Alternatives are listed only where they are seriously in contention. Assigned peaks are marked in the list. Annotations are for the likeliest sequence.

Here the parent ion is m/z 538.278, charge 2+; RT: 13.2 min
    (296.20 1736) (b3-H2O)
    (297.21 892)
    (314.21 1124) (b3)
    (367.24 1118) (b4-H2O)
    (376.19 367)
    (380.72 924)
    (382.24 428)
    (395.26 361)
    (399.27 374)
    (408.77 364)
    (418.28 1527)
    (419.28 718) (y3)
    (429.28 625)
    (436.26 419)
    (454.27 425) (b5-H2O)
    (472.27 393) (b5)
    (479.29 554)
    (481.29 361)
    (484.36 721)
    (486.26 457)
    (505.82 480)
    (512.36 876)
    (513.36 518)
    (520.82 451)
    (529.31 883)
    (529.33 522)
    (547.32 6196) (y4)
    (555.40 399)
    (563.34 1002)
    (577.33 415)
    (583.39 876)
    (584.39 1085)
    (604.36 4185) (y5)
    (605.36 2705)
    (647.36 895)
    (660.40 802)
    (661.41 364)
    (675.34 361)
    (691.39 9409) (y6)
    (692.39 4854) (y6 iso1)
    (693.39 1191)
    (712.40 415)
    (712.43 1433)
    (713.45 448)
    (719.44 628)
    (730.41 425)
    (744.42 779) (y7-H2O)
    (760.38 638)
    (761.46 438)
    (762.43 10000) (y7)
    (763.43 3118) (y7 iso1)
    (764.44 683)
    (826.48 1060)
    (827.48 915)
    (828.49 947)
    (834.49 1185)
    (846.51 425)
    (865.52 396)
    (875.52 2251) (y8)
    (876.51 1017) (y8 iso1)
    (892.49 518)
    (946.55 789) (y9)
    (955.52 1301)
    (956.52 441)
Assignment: EALASGQFRP
Match probability: 0.99
PTMs: none; Molecular formula: C47H74N14O15; Share of listed intensity explained: 58%; Cleavages seen: 7 of 9; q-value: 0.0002; Protein's organism: Saccharomyces cerevisiae; Peptide ends: one end was not made by the enzyme

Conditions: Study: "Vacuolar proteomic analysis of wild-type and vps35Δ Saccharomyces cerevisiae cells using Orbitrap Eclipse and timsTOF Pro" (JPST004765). The sample originates from Saccharomyces cerevisiae. Conditions of this sample: strain: BY4741; material: isolated vacuoles; genotype: wild type; time: stationary phase. Digest: trypsin. The fragment scans are low resolution (about ±0.5 m/z).